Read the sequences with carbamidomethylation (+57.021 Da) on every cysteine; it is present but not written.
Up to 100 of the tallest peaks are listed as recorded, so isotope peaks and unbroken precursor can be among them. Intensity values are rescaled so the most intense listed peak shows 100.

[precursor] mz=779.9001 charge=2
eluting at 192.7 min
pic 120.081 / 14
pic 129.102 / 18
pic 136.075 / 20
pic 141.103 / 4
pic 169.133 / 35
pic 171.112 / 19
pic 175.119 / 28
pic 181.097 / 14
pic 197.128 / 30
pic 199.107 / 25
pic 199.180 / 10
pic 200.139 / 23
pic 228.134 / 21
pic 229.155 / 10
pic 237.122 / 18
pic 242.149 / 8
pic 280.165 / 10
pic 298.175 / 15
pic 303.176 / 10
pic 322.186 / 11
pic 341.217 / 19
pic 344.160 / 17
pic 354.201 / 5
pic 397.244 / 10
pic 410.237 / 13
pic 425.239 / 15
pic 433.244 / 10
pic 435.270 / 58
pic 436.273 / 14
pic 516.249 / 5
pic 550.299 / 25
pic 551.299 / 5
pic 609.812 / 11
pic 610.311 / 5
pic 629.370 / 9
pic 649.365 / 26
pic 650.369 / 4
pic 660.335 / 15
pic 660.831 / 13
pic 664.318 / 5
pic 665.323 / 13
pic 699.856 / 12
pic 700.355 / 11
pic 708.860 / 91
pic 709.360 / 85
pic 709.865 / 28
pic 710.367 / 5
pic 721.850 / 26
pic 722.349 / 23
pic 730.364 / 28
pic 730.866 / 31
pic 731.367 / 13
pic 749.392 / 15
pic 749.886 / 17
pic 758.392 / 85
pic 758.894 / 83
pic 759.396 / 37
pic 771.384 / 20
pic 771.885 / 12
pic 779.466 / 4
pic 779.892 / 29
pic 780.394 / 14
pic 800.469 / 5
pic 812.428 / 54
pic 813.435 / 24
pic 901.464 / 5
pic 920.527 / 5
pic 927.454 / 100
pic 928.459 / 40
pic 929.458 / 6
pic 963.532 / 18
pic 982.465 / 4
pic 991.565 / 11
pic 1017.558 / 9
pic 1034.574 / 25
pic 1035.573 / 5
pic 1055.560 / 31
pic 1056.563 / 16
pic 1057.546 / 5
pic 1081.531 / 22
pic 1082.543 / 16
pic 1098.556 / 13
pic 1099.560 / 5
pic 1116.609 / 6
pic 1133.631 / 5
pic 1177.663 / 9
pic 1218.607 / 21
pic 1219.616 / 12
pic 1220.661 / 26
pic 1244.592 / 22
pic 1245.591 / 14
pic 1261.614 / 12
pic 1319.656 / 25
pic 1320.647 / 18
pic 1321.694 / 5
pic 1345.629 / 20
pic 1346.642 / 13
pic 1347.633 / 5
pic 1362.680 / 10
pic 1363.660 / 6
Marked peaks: 175.119 -> y1, 322.186 -> y2, 435.270 -> y3, 550.299 -> y4, 649.365 -> y5, 812.428 -> y6, 927.454 -> y7, 1098.556 -> y8, 1261.614 -> y9, 730.364 -> y11^2, 197.128 -> b2, 298.175 -> b3, 1081.531 -> y8-NH3, 1244.592 -> y9-NH3, 1345.629 -> y10-NH3, 721.850 -> y11-NH3^2, 280.165 -> b3-H2O, 169.133 -> a2, 771.384 -> p-NH3^2, 779.892 -> p^2, 171.112 -> int. PT-CO, 181.097 -> int. PT-H2O, 199.107 -> int. PT, 120.081 -> imm F, 136.075 -> imm Y, 436.273 -> y3 isotope, 551.299 -> y4 isotope, 650.369 -> y5 isotope, 722.349 -> y11-NH3^2 isotope, 730.866 -> y11^2 isotope, 731.367 -> y11^2 2nd isotope, 771.885 -> p-NH3^2 isotope, 780.394 -> p^2 isotope, 813.435 -> y6 isotope, 928.459 -> y7 isotope, 929.458 -> y7 2nd isotope, 1082.543 -> y8-NH3 isotope, 1099.560 -> y8 isotope, 1245.591 -> y9-NH3 isotope, 1346.642 -> y10-NH3 isotope
Interpretation: VPTYK(carb)DYVDLFR (prob. 65%); alternatively (carb)-VPTYKDYVDLFR (prob. 35%)

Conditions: The sample was obtained from Homo sapiens. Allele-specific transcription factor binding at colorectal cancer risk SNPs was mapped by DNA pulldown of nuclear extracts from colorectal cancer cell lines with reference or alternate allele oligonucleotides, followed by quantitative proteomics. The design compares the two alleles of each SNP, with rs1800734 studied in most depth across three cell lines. Experimental condition: strain: LoVo. Enzyme used for proteolysis: trypsin. Note that fragmentation was by HCD.